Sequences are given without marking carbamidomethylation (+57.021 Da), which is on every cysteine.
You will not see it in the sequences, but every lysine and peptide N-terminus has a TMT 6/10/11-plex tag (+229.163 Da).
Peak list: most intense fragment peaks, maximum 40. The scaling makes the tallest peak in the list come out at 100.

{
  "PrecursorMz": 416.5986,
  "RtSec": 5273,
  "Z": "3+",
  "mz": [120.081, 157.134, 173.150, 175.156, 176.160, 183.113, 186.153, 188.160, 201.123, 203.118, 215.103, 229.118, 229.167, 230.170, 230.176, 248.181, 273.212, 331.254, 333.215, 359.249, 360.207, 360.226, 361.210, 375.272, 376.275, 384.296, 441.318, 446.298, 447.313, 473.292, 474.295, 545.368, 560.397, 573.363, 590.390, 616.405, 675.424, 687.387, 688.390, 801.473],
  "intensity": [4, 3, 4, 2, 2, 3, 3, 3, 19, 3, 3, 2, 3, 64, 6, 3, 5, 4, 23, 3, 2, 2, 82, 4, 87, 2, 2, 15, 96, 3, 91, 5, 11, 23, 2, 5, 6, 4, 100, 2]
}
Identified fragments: y(1) 376.275 | y(2) 447.313 | y(3) 560.397 | y(4) 675.424 | b(1) 361.210 | b(2) 474.295 | b(3) 573.363 | b(4) 688.390 | b(5) 801.473 | y(1)-NH3 359.249 | a(1) 333.215 | a(2) 446.298 | a(3) 545.368 | int(DL-CO) 201.123 | int(VD) 215.103 | int(DL) 229.118 | cleaved tag 230.170
Candidates, best first:
1. MLVDLAK [99%]
Formula: C51[13C]8H104N10[15N]2O14S; Calculated monoisotopic mass: 1246.7725 Da; Measured neutral mass: 1246.774 Da; Stretches of unproven order: none

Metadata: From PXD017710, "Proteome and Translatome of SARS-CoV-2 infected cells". The sample comes from Homo sapiens. The proteins were cleaved with trypsin. The peptide ions were fragmented by HCD; the mass spectrometer was Q Exactive HF.